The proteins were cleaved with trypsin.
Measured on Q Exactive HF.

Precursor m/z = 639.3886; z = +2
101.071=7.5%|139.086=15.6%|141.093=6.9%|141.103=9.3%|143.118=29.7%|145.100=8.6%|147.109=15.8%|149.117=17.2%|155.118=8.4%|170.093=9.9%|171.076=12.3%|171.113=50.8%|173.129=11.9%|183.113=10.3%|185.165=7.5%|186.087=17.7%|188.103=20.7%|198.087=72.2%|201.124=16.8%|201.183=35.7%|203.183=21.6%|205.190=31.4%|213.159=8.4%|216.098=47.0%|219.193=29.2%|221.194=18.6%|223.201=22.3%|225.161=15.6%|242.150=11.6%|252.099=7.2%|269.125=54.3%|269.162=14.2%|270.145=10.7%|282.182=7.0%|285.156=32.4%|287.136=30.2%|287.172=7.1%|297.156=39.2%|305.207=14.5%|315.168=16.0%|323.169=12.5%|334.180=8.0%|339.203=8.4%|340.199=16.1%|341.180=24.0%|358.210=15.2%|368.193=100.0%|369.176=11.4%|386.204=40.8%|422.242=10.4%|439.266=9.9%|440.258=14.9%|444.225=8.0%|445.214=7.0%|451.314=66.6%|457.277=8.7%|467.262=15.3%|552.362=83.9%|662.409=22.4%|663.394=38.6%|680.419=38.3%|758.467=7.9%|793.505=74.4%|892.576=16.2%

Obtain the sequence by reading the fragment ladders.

The precursor m/z of 639.3886 at charge 2+ translates to a neutral mass of 1276.763 Da.

The y ladder begins at 19.018 (water plus a proton) and is read from the C-terminus:
y1 451.314: +432.296 = K(+304.21)
y2 552.362: +101.048 = T
y3 680.419: +128.057 = Q
y4 793.505: +113.086 = L/I
y5 892.576: +99.071 = V
The gap from the last y ion to the whole peptide (MH+) is 385.19, which corresponds to a gap (residues unknown)

b ladder (N-terminus first), start = proton (1.007):
b2 171.113: +170.106 = maybe A + V, or G + L/I; order not shown
b3 285.156: +114.043 = N
b4 386.204: +101.048 = T

So far the sequence reads <170.106>NTVLQTK[iTRAQ8plex], with masses in place of the unread parts. Each L may be isoleucine.

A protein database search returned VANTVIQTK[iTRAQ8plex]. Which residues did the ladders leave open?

VA weighs 170.106, for the gap of 170.106.
Its calculated mass is 1276.766 Da, and the precursor gives 1276.763.

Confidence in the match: 0.99
Matched peaks: {"368.193": "b4-H2O", "552.362": "y2", "793.505": "y4", "198.087": "internal NT-H2O", "451.314": "y1", "269.125": "internal ANT-H2O", "171.113": "b2", "216.098": "internal NT", "386.204": "b4", "297.156": "internal NTV-H2O", "663.394": "y3-NH3", "680.419": "y3", "285.156": "b3", "287.136": "internal ANT", "143.118": "a2", "662.409": "y3-H2O", "188.103": "internal NT-CO", "186.087": "internal AN", "201.124": "internal TV", "892.576": "y5", "315.168": "internal NTV", "467.262": "b5-H2O", "358.210": "a4", "173.129": "internal TV-CO", "242.150": "internal IQ", "369.176": "b4-NH3", "183.113": "internal TV-H2O", "213.159": "internal VI", "185.165": "internal VI-CO", "101.071": "immonium Q"}